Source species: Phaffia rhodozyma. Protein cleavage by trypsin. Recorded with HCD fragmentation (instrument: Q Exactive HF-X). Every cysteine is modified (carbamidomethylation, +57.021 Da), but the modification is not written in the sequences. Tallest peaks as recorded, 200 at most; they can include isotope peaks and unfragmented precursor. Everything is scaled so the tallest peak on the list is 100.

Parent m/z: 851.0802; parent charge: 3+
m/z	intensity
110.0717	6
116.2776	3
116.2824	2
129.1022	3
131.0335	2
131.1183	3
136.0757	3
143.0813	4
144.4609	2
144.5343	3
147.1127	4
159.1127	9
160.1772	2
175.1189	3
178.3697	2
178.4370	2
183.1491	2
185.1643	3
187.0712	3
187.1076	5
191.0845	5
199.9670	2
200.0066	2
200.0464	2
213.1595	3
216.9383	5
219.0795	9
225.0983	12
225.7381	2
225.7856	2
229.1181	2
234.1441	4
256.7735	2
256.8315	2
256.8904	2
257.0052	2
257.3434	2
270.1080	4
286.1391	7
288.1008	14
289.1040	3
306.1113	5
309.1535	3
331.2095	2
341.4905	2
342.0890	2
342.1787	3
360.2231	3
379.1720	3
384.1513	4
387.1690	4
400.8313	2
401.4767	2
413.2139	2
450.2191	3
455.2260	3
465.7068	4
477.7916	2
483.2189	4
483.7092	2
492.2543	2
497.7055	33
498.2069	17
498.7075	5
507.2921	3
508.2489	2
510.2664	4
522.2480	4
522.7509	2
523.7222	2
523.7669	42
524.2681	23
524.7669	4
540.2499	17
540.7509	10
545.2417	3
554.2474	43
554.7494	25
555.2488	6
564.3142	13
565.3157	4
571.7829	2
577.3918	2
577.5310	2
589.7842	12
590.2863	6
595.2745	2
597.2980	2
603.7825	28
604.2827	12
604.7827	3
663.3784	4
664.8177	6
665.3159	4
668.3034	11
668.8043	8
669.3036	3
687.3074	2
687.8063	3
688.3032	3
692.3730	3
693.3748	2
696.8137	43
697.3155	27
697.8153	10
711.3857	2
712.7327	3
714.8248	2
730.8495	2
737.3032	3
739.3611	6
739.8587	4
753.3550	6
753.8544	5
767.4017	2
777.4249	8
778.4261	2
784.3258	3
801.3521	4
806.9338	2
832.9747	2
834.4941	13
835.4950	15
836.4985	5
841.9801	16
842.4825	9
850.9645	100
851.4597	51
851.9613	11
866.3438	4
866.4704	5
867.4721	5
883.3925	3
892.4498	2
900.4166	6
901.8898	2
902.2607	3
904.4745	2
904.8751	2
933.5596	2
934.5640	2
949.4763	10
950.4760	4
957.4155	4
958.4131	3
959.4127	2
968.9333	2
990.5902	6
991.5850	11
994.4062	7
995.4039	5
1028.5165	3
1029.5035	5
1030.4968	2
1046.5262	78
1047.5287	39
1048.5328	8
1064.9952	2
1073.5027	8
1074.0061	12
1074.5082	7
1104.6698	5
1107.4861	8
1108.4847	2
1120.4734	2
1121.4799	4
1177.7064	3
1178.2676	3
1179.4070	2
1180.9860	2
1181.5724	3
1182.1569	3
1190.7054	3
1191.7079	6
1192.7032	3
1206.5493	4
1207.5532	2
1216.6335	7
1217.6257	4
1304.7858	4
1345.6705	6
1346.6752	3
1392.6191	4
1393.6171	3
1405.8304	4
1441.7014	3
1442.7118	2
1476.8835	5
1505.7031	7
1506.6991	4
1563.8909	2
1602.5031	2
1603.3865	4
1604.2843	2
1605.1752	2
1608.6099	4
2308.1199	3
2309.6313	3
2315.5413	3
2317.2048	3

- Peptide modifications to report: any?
  Yes. Modification(s): oxidation on M4.

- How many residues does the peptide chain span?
  23 residues.

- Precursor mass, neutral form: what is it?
  Multiplying (m/z − 1.00728) by 3 gives a neutral mass of 2550.219 Da.

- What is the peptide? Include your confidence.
  SVEM[+15.9949]HHEQLVEGLPGDNVGFNVK [very strong]

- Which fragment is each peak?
  110.0717 H immonium, 129.1022 y(1)-H2O, 147.1127 y(1), 159.1127 a(2), 185.1643 int. LV-CO, 187.0712 int. EG, 187.1076 b(2), 213.1595 int. LV, 229.1181 int. VE, 270.1080 int. PGD, 286.1391 int. VEG, 360.2231 y(3), 384.1513 int. PGDN, 483.2189 int. PGDNV, 497.7055 b(8)++, 498.2069 b(8)++ M+1, 498.7075 b(8)++ M+2, 507.2921 y(4), 508.2489 int. HEQL, 523.7669 y(10)++, 524.2681 y(10)++ M+1, 524.7669 y(10)++ M+2, 545.2417 b(9)-H2O++, 554.2474 b(9)++, 554.7494 b(9)++ M+1, 555.2488 b(9)++ M+2, 564.3142 y(5), 565.3157 y(5) M+1, 595.2745 b(10)-NH3++, 603.7825 b(10)++, 604.2827 b(10)++ M+1, 604.7827 b(10)++ M+2, 663.3784 y(6), 668.3034 b(11)++, 668.8043 b(11)++ M+1, 669.3036 b(11)++ M+2, 687.8063 b(12)-H2O++, 688.3032 b(12)-H2O++ M+1, 696.8137 b(12)++, 697.3155 b(12)++ M+1, 697.8153 b(12)++ M+2, 737.3032 b(6), 753.3550 b(13)++, 753.8544 b(13)++ M+1, 777.4249 y(7), 778.4261 y(7) M+1, 866.3438 b(7), 892.4498 y(8), 949.4763 y(9), 950.4760 y(9) M+1, 994.4062 b(8), 995.4039 b(8) M+1, 1028.5165 y(10)-H2O, 1029.5035 y(10)-NH3, 1046.5262 y(10), 1047.5287 y(10) M+1, 1048.5328 y(10) M+2, 1107.4861 b(9), 1108.4847 b(9) M+1, 1206.5493 b(10), 1207.5532 b(10) M+1, 1216.6335 y(12), 1345.6705 y(13), 1346.6752 y(13) M+1, 1392.6191 b(12), 1393.6171 b(12) M+1, 1441.7014 b(13)-CH4SO, 1442.7118 b(13)-CH4SO M+1, 1505.7031 b(13), 1506.6991 b(13) M+1

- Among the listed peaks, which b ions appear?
  b2, b6, b7, b8, b9, b10, b11, b12 and b13.

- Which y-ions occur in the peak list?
  y1, y3, y4, y5, y6, y7, y8, y9, y10, y12 and y13.

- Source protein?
  Translation elongation factor 1a (A0A0F7SHI4), residues 346 to 368 (not unique: other genes encoding it, 2).